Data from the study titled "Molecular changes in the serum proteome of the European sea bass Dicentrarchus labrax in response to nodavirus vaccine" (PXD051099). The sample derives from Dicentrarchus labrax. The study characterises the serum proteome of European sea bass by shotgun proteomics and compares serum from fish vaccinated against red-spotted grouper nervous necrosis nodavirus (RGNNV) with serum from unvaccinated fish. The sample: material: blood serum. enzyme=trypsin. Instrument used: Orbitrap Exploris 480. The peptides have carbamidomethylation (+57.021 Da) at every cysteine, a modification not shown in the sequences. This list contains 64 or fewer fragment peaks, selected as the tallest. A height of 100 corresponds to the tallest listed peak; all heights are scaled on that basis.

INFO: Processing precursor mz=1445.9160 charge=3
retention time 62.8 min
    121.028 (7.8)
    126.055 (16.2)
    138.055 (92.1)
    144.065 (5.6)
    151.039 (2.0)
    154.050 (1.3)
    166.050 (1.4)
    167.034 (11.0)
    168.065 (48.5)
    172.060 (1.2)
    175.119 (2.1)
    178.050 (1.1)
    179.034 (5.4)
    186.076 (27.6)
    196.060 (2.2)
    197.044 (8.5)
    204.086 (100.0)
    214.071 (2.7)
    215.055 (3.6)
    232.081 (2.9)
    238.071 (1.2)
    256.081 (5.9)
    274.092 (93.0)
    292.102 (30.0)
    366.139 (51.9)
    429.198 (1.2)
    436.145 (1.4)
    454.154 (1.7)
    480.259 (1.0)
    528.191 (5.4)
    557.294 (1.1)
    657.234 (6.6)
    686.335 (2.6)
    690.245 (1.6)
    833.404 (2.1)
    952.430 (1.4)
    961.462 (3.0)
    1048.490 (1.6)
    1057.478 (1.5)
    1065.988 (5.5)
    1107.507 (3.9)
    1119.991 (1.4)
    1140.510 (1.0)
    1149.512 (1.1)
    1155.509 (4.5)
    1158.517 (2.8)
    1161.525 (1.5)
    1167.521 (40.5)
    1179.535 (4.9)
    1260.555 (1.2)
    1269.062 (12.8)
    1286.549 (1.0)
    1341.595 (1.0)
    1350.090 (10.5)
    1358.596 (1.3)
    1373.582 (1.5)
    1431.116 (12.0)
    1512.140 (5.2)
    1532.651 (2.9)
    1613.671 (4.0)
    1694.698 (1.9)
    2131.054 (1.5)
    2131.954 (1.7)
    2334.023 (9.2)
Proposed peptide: AVEEKEFQSMPN(+2204.77)CTSAFR - strong, 90%
Modified residues: an N-glycan of composition HexNAc4Hex5NeuAc2 on N12
Molecular formula: C174H275N31O92S2
Calculated monoisotopic mass: 4334.7235 Da
Mass error: +0.6 ppm
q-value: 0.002
Neutral mass: 4334.726 Da
Fragment matches:
204.086,HexNAc
274.092,NeuAc-H2O
138.055,HexNAc fragment
366.139,HexHexNAc
168.065,HexNAc-2H2O
1167.521,Y1++
292.102,NeuAc
186.076,HexNAc-H2O
1269.062,Y2++
1431.116,Y4++
1350.090,Y3++
2334.023,Y1
657.234,HexHexNAcNeuAc
144.065,HexNAc fragment
1065.988,Y0++
528.191,Hex2HexNAc
1512.140,Y5++
1179.535,b10
961.462,b8
1532.651,b13-H2O
686.335,b6
175.119,y1
833.404,b7
1048.490,b9
1161.525,b10-H2O
952.430,y8
429.198,b4
557.294,b5
480.259,y4